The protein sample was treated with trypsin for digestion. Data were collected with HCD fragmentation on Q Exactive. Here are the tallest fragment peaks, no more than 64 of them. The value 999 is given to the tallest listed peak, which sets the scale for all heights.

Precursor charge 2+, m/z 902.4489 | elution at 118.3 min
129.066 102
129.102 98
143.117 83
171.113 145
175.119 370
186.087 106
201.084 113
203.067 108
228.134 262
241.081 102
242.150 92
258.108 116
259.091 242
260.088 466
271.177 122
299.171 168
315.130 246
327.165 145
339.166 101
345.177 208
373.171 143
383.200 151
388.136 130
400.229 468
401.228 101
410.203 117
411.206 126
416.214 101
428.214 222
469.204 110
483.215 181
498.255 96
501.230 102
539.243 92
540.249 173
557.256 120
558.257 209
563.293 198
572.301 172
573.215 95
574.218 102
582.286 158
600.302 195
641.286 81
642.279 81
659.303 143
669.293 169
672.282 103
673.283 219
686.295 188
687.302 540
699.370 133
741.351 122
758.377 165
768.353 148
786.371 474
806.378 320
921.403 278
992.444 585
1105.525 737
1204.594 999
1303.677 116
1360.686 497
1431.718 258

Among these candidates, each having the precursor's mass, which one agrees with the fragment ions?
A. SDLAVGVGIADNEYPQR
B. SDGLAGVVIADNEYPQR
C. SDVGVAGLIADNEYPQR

B, which is SDGLAGVVIADNEYPQR. Count of matched b and y ions: 9 for A, 17 for B and 9 for C.

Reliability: 99%
Ions assigned: 175.12 y1, 400.23 y3, 563.29 y4, 806.38 y6, 921.40 y7, 992.44 y8, 1105.53 y9, 1204.59 y10, 1303.68 y11, 1360.69 y12, 1431.72 y13, 203.07 b2, 260.09 b3, 373.17 b4, 501.23 b6, 600.30 b7, 699.37 b8, 383.20 y3-NH3, 483.22 b6-H2O, 582.29 b7-H2O, 345.18 a4, 572.30 a7, 129.07 internal AG, 143.12 internal GL-CO, 171.11 internal GL, 228.13 internal AGV, 242.15 internal GLA, 299.17 internal GLAG